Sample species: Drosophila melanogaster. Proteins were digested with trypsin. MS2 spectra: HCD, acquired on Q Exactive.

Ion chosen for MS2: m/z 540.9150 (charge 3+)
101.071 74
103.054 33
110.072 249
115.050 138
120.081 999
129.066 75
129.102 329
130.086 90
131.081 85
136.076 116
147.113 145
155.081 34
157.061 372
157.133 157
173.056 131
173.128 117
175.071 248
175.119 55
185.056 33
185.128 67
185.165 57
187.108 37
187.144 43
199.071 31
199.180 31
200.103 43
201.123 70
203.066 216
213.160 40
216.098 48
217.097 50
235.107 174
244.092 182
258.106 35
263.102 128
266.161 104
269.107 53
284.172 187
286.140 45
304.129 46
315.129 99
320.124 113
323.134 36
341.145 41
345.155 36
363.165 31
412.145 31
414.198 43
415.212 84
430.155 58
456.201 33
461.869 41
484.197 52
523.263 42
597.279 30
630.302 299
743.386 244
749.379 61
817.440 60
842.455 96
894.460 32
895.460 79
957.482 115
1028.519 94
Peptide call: SDFDGAADVISQMHK (99%)
Elemental formula: C68H105N19O25S | Precursor error: -1.1 ppm | Share of listed intensity explained: 72% | Backbone bonds with an ion: 9 of 14 | Source protein: SD10041p (IKKepsilon, Q86PE7) | Observed mass: 1619.723 Da | Order taken from the database: S1-D2, F3-A6, S11-Q12
Matched peaks: 101.071 is imm. Q; 110.072 is imm. H; 120.081 is imm. F; 129.066 is GA internal; 129.102 is y1-H2O; 130.086 is y1-NH3; 147.113 is y1; 173.056 is DG internal; 173.128 is IS-CO internal; 175.071 is a2; 185.056 is b2-H2O; 185.165 is VI-CO internal; 200.103 is GAA internal; 201.123 is IS internal; 203.066 is b2; 213.160 is VI internal; 216.098 is SQ internal; 235.107 is DF-CO internal; 244.092 is DGA internal; 263.102 is DF internal; 266.161 is y2-H2O; 269.107 is MH internal; 284.172 is y2; 286.140 is ADV internal; 315.129 is DGAA internal; 320.124 is FDG internal; 415.212 is y3; 484.197 is SQMH internal; 630.302 is y5; 743.386 is y6; 842.455 is y7; 957.482 is y8; 1028.519 is y9